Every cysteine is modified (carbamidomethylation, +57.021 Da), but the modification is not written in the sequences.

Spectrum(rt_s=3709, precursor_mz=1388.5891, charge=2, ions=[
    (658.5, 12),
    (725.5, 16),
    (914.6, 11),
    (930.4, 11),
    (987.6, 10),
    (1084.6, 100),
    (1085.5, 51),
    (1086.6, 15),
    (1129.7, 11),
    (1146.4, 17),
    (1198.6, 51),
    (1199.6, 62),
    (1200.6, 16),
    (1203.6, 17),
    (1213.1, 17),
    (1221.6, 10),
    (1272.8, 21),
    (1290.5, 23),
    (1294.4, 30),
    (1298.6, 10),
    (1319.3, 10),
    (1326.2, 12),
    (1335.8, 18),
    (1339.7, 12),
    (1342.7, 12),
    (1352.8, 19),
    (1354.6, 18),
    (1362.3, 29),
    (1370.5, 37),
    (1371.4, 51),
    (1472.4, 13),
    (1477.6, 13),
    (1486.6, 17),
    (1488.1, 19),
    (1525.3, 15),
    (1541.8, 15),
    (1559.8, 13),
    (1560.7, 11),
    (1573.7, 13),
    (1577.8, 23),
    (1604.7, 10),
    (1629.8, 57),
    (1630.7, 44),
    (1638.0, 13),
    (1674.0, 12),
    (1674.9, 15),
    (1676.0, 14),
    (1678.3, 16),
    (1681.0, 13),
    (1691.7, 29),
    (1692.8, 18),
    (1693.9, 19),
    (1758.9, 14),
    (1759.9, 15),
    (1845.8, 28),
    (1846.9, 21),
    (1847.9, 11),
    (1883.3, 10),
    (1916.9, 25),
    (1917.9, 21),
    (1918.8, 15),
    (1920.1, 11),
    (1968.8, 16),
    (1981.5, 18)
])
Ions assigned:
b6: 658.5
y6: 725.5
y8: 987.6
y9: 1084.6
y9 isotope: 1085.5
b11-17: 1129.7
y10: 1199.6
y10 isotope: 1200.6
b12: 1203.6
y12: 1486.6
b15-18: 1559.8
y13: 1573.7
b15: 1577.8
b16-18: 1674.9
b16-18 isotope: 1676.0
y16: 1846.9
y16 isotope: 1847.9
y17: 1917.9
y17 isotope: 1918.8
Plausible peptides:
- TSQQNVSNASEGSTWN[+0.9840]PFDDDNFSK [favoured, 65%]
- TSQQNVSNASEGSTWNPFDDDN[+0.9840]FSK [outside chance, 25%]
Taxon: Mus musculus; Neutral mass: 2775.164 Da

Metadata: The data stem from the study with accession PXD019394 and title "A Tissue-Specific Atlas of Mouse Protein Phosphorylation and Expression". Organism of origin: Mus musculus. The sample: run type: fraction series; material: brain; extract: whole proteome, in-gel tryptic digest; fraction: 4. Digestion protease: trypsin. The instrument was LTQ Orbitrap, and the fragmentation method was CID. Fragments were measured at unit resolution, so match them within 0.5 m/z.